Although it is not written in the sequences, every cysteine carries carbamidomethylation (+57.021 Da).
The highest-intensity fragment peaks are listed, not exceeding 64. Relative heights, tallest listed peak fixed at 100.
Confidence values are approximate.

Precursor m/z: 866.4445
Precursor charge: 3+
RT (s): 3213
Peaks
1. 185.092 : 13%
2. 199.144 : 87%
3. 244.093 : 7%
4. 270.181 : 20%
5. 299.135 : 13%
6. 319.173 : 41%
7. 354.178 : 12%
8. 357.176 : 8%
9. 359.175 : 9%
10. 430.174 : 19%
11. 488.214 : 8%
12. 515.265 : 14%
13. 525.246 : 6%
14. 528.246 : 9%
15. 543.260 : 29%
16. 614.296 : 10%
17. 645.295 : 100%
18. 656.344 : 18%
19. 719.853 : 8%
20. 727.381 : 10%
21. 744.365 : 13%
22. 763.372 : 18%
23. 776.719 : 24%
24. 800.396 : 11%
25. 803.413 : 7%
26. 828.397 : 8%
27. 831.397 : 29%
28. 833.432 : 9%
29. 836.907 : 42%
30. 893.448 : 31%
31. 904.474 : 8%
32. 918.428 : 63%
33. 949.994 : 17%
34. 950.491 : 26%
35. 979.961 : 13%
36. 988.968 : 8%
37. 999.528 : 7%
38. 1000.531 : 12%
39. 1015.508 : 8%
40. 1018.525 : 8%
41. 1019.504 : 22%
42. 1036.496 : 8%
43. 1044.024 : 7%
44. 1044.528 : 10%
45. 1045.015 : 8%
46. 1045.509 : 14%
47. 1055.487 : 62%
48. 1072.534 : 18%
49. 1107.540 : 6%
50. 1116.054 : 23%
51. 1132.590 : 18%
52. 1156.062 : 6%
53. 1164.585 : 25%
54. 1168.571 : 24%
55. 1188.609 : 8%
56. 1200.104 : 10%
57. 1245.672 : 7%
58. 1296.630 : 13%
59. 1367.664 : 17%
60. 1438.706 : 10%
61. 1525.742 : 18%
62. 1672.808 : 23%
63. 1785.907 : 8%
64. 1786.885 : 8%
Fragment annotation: 319.173 is y3 +SGR, 645.295 is y6 +PND, 744.365 is y7 +V, 831.397 is y8 +S, 918.428 is y9 +S, 1055.487 is y10 +H, 528.246 is y10++, 1168.571 is y11 +L, 1296.630 is y12 +Q, 1367.664 is y13 +A, 1438.706 is y14 +A, 719.853 is y14++, 1525.742 is y15 +S, 763.372 is y15++, 1672.808 is y16 +F, 836.907 is y16++, 893.448 is y17++ +I, 949.994 is y18++ +L, 1015.508 is y19++ +M, 1044.024 is y20++ +G, 1072.534 is y21++ +G, 1116.054 is y22++ +S, 1164.585 is y23++ +P, 776.719 is y23+++, 1200.104 is y24++ +A, 800.396 is y24+++, 199.144 is b2 +VV, 270.181 is b3 +A, 828.397 is y16-NH3++, 1107.540 is y22-NH3++, 1156.062 is y23-NH3++, 185.092 is int. PS, 299.135 is int. PSGG, 359.175 is int. GGML, 430.174 is int. PSGGM, 543.260 is int. PSGGML, 950.491 is y18++ M+1, 1044.528 is y20++ M+1
Assignment: VVAPSGGMLIFSAAQLHSSVPNDSGR (99%)
PTMs: none
Molecular formula: C112H181N33O36S
Theoretical neutral mass: 2596.3068 Da
Precursor mass error: +1.9 ppm
Intensity explained: 77%
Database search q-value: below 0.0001
Organism: Frankia alni
Precursor neutral mass: 2596.312 Da
Residues whose order the peaks leave open: P21-D23, S24-R26

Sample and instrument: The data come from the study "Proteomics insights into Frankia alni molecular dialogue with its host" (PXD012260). The specimen is from Frankia alni ACN14a. Sample details: strain: ACN14a. Proteins were digested with trypsin. Mass spectrometer: Q Exactive.